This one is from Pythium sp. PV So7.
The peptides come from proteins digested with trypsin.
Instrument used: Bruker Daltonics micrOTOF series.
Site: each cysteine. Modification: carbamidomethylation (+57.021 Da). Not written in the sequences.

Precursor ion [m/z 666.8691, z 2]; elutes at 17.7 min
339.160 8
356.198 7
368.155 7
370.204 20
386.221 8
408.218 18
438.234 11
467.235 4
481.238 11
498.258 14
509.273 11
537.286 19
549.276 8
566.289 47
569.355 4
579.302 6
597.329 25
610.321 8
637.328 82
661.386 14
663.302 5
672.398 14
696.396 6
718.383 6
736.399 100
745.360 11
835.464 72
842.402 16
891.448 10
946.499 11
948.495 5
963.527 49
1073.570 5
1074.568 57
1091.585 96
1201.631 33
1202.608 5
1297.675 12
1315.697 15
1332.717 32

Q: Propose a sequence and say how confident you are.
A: LQQQVVAGTNFK [0.99]

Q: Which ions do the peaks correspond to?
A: [(408.218, "y3"), (509.273, "y4"), (566.289, "y5"), (637.328, "y6"), (736.399, "y7"), (835.464, "y8"), (963.527, "y9"), (1091.585, "y10"), (610.321, "y11++"), (370.204, "b3"), (498.258, "b4"), (597.329, "b5"), (696.396, "b6"), (549.276, "y5-NH3"), (718.383, "y7-H2O"), (946.499, "y9-NH3"), (1073.570, "y10-H2O"), (1074.568, "y10-NH3"), (537.286, "y10-H2O++"), (1201.631, "y11-H2O"), (1202.608, "y11-NH3"), (481.238, "b4-NH3"), (1332.717, "p")]

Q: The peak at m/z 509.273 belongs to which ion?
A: The identity of the m/z 509.273 peak is y4: the last 4 residues (TNFK), charge 1+.